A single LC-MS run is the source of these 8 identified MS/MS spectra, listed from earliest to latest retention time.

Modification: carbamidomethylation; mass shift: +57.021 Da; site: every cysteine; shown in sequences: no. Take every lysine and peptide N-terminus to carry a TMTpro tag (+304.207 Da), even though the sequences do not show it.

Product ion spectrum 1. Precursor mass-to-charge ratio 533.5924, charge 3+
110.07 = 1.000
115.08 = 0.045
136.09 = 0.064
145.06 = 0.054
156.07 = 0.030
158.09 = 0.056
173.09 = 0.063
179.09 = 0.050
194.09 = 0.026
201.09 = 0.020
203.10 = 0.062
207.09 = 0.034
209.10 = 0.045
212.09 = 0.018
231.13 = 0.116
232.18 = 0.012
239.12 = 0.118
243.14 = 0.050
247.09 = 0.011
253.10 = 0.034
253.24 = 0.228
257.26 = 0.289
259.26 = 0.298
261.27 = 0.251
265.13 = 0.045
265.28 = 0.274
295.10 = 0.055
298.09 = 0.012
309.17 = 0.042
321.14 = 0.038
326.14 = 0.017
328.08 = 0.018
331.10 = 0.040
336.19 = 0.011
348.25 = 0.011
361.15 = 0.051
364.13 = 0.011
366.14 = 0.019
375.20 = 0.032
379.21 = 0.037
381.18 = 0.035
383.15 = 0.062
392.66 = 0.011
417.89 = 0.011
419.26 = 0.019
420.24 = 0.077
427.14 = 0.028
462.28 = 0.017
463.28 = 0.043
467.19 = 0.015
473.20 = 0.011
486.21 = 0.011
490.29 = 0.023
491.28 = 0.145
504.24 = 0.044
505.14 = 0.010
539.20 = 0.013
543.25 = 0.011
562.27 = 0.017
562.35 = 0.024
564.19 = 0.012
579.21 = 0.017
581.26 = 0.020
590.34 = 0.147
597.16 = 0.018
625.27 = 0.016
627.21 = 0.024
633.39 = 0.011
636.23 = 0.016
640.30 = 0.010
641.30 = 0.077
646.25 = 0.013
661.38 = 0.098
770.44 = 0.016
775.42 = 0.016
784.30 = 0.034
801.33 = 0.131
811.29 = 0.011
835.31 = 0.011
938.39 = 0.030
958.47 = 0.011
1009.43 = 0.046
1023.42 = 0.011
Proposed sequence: DAVAHCHEAER
Certainty: almost certain, 99%
Calculated monoisotopic mass: 1597.7592 Da
Bond coverage: 8 of 10
Stretches of unproven order: A9-R11
Interpreted peaks: 110.07 [Imm-H] | 375.20 [y_3+] | 379.21 [int AVAH] | 420.24 [b_1+] | 463.28 [a_2+] | 467.19 [int HEAE] | 491.28 [b_2+] | 504.24 [y_4+] | 562.35 [a_3+] | 581.26 [y_10-H2O++] | 590.34 [b_3+] | 633.39 [a_4+] | 641.30 [y_5+] | 661.38 [b_4+] | 784.30 [y_6-NH3+] | 801.33 [y_6+] | 938.39 [y_7+] | 958.47 [b_6+] | 1009.43 [y_8+]

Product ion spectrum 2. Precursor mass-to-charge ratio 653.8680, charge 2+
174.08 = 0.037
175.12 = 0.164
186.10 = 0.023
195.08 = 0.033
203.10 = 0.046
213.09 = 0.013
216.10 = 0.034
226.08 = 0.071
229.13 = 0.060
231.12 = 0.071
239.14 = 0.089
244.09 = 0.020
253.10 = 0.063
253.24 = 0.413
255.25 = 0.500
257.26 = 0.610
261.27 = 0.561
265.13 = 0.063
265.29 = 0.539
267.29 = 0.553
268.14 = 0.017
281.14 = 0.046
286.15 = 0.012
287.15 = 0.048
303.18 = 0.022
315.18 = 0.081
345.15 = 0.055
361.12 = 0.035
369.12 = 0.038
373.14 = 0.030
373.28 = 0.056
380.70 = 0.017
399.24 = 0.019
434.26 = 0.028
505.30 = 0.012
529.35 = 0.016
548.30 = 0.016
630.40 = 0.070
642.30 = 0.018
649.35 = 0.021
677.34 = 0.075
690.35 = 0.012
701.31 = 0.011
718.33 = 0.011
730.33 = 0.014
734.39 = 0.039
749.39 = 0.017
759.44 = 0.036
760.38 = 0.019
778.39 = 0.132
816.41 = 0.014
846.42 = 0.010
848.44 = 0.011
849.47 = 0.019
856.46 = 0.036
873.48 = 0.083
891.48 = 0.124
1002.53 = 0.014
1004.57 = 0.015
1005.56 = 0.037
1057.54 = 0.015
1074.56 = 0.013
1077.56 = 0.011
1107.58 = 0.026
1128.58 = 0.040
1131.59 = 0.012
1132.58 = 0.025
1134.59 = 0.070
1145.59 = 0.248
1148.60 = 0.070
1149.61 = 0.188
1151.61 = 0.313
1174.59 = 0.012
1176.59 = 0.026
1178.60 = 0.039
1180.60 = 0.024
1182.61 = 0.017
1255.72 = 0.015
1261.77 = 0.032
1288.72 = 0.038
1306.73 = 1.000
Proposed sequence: ENETLIQR
Certainty: highly likely, 90%
Calculated monoisotopic mass: 1305.7213 Da
Bond coverage: 7 of 7
Stretches of unproven order: none
Interpreted peaks: 175.12 [y_1+] | 286.15 [y_2-NH3+] | 303.18 [y_2+] | 399.24 [y_3-NH3+] | 434.26 [b_1+] | 529.35 [y_4+] | 548.30 [b_2+] | 630.40 [y_5+] | 649.35 [a_3+] | 677.34 [b_3+] | 759.44 [y_6+] | 760.38 [b_4-H2O+] | 778.39 [b_4+] | 856.46 [y_7-NH3+] | 873.48 [y_7+] | 891.48 [b_5+] | 1004.57 [b_6+] | 1306.73 [precursor+]

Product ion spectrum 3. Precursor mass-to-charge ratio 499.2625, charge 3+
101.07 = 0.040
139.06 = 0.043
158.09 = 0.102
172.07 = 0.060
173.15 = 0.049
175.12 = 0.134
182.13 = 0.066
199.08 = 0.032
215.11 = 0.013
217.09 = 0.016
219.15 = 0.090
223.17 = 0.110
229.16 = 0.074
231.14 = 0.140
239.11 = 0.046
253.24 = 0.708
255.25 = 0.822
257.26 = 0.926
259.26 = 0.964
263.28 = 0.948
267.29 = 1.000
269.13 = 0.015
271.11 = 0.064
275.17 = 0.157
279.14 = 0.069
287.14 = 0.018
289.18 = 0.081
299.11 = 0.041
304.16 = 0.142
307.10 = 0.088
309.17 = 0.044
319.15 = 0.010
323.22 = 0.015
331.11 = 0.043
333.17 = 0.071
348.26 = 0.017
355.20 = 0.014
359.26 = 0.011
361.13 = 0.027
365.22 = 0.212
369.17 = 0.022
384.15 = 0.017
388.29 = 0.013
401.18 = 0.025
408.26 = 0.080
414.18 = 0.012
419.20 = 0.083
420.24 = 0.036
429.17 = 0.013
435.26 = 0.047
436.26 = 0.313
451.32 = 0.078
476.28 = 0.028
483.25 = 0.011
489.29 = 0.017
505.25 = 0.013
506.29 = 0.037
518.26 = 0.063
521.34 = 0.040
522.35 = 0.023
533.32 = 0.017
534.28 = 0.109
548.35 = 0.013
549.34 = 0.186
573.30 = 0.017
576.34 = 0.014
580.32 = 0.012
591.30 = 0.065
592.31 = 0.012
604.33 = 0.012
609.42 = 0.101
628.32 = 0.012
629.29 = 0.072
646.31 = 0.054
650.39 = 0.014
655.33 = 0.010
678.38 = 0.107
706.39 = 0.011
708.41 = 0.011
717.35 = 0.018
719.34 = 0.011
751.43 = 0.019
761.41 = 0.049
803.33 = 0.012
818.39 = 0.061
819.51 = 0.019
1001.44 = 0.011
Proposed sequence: MIETAQVDER
Certainty: almost certain, 99%
Calculated monoisotopic mass: 1494.7673 Da
Bond coverage: 8 of 9
Stretches of unproven order: V7-D8
Interpreted peaks: 158.09 [y_1-NH3+] | 175.12 [y_1+] | 304.16 [y_2+] | 401.18 [y_3-H2O+] | 408.26 [a_1+] | 436.26 [b_1+] | 518.26 [y_4+] | 521.34 [a_2+] | 549.34 [b_2+] | 629.29 [y_5-NH3+] | 646.31 [y_5+] | 650.39 [a_3+] | 678.38 [b_3+] | 717.35 [y_6+] | 761.41 [b_4-H2O+] | 818.39 [y_7+]

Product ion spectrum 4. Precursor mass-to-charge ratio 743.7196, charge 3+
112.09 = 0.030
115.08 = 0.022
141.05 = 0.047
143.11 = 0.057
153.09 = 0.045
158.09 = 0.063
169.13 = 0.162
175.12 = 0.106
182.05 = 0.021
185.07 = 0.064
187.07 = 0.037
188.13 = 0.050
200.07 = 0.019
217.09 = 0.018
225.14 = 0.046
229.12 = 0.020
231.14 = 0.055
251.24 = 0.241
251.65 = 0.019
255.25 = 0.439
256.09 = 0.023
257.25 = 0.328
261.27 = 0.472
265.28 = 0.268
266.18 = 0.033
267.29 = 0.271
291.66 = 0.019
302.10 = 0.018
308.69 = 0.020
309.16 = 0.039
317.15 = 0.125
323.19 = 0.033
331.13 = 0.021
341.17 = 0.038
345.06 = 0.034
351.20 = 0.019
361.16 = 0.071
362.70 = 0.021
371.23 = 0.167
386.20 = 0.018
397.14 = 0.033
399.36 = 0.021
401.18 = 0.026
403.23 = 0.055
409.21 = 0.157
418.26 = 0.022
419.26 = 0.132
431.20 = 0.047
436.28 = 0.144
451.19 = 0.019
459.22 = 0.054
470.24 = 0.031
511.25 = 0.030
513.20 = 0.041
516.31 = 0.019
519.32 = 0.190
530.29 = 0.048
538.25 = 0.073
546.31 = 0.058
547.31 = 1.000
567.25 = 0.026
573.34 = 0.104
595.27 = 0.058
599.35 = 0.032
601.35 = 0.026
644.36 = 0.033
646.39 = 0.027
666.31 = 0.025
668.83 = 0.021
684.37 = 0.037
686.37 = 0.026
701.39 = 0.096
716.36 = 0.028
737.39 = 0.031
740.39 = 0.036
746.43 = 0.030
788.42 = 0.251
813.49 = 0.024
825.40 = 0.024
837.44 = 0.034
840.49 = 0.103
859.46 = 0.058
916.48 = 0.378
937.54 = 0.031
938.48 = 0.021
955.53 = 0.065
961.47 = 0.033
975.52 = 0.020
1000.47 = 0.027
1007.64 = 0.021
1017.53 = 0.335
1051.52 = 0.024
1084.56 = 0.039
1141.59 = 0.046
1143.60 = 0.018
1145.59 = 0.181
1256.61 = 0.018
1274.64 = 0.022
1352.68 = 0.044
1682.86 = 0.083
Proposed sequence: NQPPVDEGATGASQGLLDR
Certainty: almost certain, 99%
Calculated monoisotopic mass: 2228.1358 Da
Bond coverage: 16 of 18
Stretches of unproven order: P4-V5, L17-D18
Interpreted peaks: 112.09 [Imm-R-NH3] | 175.12 [y_1+] | 187.07 [int EG] | 229.12 [int LD] | 317.15 [int TGAS] | 351.20 [y_6++] | 386.20 [y_3-NH3+] | 403.23 [y_3+] | 409.21 [int PPVD] | 419.26 [b_1+] | 516.31 [y_4+] | 519.32 [a_2+] | 530.29 [b_2-NH3+] | 538.25 [int PPVDE] | 547.31 [b_2+] | 573.34 [y_5+] | 595.27 [int PPVDEG] | 644.36 [b_3+] | 684.37 [y_6-NH3+] | 701.39 [y_6+] | 788.42 [y_7+] | 840.49 [b_5+] | 859.46 [y_8+] | 916.48 [y_9+] | 938.48 [b_6-NH3+] | 955.53 [b_6+] | 1017.53 [y_10+] | 1084.56 [b_7+] | 1141.59 [b_8+] | 1145.59 [y_12+] | 1256.61 [y_13-H2O+] | 1274.64 [y_13+] | 1352.68 [b_11-H2O+] | 1682.86 [y_17+]

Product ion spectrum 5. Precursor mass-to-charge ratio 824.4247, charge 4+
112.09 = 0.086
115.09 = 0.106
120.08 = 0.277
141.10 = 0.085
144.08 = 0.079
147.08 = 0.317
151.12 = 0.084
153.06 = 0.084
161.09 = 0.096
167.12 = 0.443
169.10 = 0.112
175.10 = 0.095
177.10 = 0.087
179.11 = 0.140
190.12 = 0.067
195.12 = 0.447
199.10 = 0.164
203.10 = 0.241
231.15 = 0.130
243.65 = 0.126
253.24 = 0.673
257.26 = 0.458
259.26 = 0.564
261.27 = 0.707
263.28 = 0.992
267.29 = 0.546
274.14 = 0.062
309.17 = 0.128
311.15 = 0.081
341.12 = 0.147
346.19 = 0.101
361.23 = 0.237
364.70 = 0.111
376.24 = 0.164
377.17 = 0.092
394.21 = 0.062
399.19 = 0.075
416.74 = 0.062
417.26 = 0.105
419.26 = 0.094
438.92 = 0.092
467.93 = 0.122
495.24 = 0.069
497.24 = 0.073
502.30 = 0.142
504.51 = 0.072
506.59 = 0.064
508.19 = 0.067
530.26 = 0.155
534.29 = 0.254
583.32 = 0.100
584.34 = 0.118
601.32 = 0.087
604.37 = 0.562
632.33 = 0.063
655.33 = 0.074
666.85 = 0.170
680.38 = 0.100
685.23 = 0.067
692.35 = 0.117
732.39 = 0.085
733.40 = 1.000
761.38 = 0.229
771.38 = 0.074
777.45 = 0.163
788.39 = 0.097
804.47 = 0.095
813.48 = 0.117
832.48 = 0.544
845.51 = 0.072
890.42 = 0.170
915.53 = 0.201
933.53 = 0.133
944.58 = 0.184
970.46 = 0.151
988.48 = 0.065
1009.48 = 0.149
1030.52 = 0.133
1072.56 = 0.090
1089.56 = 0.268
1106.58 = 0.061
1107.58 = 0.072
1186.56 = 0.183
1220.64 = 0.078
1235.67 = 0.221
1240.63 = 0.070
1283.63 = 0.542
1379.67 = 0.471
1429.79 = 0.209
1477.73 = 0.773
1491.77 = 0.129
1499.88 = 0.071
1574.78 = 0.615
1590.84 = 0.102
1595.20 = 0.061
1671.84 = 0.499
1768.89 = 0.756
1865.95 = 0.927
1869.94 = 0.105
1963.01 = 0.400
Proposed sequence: ALDEVTSSQPPPPPPPPPPAQEAPESTTR
Certainty: almost certain, 99%
Calculated monoisotopic mass: 3293.6740 Da
Bond coverage: 16 of 28
Stretches of unproven order: A1-D3, P19-Q21, A23-R29
Interpreted peaks: 112.09 [Imm-R-NH3] | 394.21 [int PPAQ] | 497.24 [int PAQEA] | 583.32 [int PPPPPP] | 604.37 [b_3+] | 733.40 [b_4+] | 761.38 [y_7+] | 804.47 [a_5+] | 832.48 [b_5+] | 890.42 [y_8+] | 933.53 [b_6+] | 1030.52 [y_20++] | 1089.56 [b_8-H2O+] | 1107.58 [b_8+] | 1186.56 [y_11+] | 1283.63 [y_12+] | 1477.73 [y_14+] | 1574.78 [y_15+] | 1671.84 [y_16+] | 1768.89 [y_17+] | 1865.95 [y_18+] | 1963.01 [y_19+]

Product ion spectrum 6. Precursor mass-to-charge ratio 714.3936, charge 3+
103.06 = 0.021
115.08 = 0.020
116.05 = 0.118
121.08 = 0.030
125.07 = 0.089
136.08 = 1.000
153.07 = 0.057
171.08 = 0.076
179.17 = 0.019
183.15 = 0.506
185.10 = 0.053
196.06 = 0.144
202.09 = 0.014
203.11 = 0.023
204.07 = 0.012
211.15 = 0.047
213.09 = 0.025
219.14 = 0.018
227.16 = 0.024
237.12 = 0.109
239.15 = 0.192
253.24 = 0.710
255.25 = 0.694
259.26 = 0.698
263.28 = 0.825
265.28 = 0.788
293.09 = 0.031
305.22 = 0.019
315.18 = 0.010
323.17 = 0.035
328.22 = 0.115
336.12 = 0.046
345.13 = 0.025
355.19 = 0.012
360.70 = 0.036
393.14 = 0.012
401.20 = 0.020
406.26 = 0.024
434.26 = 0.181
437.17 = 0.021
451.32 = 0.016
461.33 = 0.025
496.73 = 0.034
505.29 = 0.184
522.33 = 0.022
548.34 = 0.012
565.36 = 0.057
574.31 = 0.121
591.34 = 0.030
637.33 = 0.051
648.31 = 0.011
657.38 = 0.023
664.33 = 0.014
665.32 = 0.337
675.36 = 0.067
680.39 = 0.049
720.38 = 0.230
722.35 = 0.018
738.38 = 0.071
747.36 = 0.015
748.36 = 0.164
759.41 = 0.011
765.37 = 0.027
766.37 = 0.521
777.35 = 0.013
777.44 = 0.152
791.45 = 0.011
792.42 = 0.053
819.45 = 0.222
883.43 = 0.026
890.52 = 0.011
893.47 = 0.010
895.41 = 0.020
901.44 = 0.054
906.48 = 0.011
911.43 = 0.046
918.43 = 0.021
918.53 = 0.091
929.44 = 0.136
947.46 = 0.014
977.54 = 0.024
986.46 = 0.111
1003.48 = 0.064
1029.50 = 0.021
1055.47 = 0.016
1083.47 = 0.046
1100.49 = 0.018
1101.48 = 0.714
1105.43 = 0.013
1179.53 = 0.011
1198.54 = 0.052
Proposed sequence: TGQEVVFVAEPDNK
Certainty: highly likely, 90%
Calculated monoisotopic mass: 2140.1661 Da
Bond coverage: 10 of 13
Stretches of unproven order: G2-Q3, F7-A9
Interpreted peaks: 406.26 [b_1+] | 451.32 [y_1+] | 565.36 [y_2+] | 574.31 [b_3-NH3+] | 591.34 [b_3+] | 680.39 [y_3+] | 720.38 [b_4+] | 777.44 [y_4+] | 819.45 [b_5+] | 906.48 [y_5+] | 918.53 [b_6+]

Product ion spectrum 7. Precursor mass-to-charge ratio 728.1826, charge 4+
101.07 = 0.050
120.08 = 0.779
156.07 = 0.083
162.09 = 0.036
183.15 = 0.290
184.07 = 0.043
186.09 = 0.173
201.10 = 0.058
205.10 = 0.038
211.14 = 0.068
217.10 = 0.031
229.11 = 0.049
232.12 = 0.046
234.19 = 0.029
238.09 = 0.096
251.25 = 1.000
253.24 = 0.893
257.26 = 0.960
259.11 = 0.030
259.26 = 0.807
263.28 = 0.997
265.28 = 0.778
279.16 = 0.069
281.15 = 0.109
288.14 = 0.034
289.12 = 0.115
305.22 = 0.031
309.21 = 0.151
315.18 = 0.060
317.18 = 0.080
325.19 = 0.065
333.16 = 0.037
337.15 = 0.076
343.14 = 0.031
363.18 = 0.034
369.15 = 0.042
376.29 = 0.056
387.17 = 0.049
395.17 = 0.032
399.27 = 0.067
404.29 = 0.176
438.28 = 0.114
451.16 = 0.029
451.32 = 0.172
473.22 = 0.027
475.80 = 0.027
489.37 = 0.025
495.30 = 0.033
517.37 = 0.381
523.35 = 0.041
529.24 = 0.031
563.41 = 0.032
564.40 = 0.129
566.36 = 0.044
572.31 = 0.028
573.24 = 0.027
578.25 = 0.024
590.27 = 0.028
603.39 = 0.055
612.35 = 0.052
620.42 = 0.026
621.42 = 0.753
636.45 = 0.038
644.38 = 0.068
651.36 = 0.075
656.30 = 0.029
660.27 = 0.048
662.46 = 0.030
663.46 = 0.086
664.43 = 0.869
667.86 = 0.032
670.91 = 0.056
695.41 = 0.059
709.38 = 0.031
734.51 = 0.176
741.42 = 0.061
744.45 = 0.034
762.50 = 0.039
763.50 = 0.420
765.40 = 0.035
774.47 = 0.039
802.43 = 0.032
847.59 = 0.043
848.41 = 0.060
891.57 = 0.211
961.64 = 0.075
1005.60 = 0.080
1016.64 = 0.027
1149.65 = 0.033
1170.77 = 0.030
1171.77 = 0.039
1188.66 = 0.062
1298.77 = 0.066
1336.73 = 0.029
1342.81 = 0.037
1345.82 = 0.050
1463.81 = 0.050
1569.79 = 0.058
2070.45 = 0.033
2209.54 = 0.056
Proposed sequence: VIFVQGGGSGQFSAVPLNLIGLK
Certainty: almost certain, 99%
Calculated monoisotopic mass: 2908.7035 Da
Bond coverage: 14 of 22
Stretches of unproven order: G8-S9, G10-V15, P16-L17
Interpreted peaks: 101.07 [Imm-Q] | 120.08 [Imm-F] | 404.29 [b_1+] | 451.32 [y_1+] | 489.37 [a_2+] | 517.37 [b_2+] | 564.40 [y_2+] | 621.42 [y_3+] | 636.45 [a_3+] | 664.43 [b_3+] | 734.51 [y_4+] | 763.50 [b_4+] | 847.59 [y_5+] | 891.57 [b_5+] | 961.64 [y_6+] | 1005.60 [b_7+] | 1149.65 [b_9+] | 1171.77 [y_8+] | 1188.66 [b_10-H2O+] | 1463.81 [b_12-H2O+]

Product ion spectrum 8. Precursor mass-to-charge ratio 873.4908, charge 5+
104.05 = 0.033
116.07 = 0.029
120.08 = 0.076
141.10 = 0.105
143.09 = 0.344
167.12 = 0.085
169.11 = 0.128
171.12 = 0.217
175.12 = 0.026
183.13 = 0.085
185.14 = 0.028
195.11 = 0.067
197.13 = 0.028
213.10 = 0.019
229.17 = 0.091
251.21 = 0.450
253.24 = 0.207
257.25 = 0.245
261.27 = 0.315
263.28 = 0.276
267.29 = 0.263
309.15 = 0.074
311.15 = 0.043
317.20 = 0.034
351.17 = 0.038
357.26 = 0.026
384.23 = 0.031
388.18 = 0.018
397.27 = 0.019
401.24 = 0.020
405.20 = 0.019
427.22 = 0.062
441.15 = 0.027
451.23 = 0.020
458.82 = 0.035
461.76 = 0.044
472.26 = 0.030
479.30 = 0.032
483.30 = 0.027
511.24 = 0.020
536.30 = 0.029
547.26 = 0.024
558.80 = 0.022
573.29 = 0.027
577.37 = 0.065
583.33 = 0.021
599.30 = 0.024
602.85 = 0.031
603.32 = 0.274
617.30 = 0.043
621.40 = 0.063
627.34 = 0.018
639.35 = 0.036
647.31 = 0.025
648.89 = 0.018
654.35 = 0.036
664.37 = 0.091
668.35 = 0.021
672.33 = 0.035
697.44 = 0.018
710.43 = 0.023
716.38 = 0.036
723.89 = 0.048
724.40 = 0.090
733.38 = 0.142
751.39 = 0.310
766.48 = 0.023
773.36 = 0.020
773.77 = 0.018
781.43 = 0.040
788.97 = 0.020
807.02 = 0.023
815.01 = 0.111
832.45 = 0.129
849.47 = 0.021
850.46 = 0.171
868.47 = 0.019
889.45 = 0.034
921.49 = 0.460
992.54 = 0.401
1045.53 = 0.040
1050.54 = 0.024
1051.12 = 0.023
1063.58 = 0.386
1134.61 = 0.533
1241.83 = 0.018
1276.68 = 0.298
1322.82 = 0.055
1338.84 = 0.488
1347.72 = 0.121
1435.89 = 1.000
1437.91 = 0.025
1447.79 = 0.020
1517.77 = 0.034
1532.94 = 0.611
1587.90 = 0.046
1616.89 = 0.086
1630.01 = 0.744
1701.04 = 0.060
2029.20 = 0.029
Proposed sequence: GSSGASVAAAAAAAVAVVESMVTATEVAPPPPPVEVPIRK
Certainty: highly likely, 90%
Calculated monoisotopic mass: 4362.4118 Da
Bond coverage: 19 of 39
Stretches of unproven order: G1-S3, G4-A5, V15-V17, V18-T23, A24-V27, P33-E35, V36-K40
Interpreted peaks: 104.05 [Imm-M] | 195.11 [int PP] | 197.13 [int PV] | 458.82 [y_5++] | 479.30 [y_10+++] | 536.30 [b_3+] | 621.40 [y_8++] | 664.37 [b_5+] | 733.38 [b_6-H2O+] | 751.39 [b_6+] | 832.45 [b_7-H2O+] | 850.46 [b_7+] | 921.49 [b_8+] | 992.54 [b_9+] | 1051.12 [y_17++] | 1063.58 [b_10+] | 1134.61 [b_11+] | 1276.68 [b_13+] | 1338.84 [y_9+] | 1347.72 [b_14+] | 1435.89 [y_10+] | 1532.94 [y_11+] | 1616.89 [b_17+] | 1630.01 [y_12+] | 1701.04 [y_13+]

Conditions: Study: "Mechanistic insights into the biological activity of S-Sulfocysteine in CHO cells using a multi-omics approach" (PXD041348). Species sampled: Cricetulus griseus. The study examines how S-sulfocysteine, a cysteine derivative used in feeds, is taken up and metabolized by antibody-producing CHO-K1 GS cells during a fed-batch process. Cells fed cysteine or S-sulfocysteine were sampled over culture days for metabolomics and TMT-based proteomics. These runs are high-pH fractions of one TMT-multiplexed day-10 proteome sample. Sample conditions: run type: fraction series; strain: CHO-K1 GS; material: cells; extract: tryptic peptides, high pH reversed-phase fraction; fraction: fraction 1. Digest: trypsin. Acquisition instrument: timsTOF Pro.